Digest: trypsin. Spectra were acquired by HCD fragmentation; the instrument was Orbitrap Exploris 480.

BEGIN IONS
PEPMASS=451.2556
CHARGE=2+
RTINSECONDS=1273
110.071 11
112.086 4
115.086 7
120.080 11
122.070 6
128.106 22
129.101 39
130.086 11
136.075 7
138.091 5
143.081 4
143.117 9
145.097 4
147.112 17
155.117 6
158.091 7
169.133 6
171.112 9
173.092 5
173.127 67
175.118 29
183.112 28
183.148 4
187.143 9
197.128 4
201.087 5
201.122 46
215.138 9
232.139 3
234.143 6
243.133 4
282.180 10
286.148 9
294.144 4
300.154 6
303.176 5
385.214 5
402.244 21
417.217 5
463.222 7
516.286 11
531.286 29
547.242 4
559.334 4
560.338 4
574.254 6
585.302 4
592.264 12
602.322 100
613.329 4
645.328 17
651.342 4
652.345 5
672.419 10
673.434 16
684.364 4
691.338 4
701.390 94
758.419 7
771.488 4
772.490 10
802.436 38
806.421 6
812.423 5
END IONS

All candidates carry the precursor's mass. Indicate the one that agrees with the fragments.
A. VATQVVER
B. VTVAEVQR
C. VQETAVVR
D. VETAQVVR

B
Per candidate, the matched b and y ions number 3 for A, 8 for B, 2 for C and 2 for D.

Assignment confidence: confident, 99%
Labelled peaks: y1+ at 175.12; y2+ at 303.18; y3+ at 402.24; y4+ at 531.29; y5+ at 602.32; y6+ at 701.39; y7+ at 802.44; b2+ at 201.12; y1-NH3+ at 158.09; y2-NH3+ at 286.15; y3-NH3+ at 385.21; y5-NH3+ at 585.30; y6-NH3+ at 684.36; b2-H2O+ at 183.11; b3-H2O+ at 282.18; a2+ at 173.13; int(VA-CO) at 143.12; int(VA) at 171.11; int(AE-CO) at 173.09; int(AE) at 201.09; int(VAE) at 300.15; immonium R-NH3 at 112.09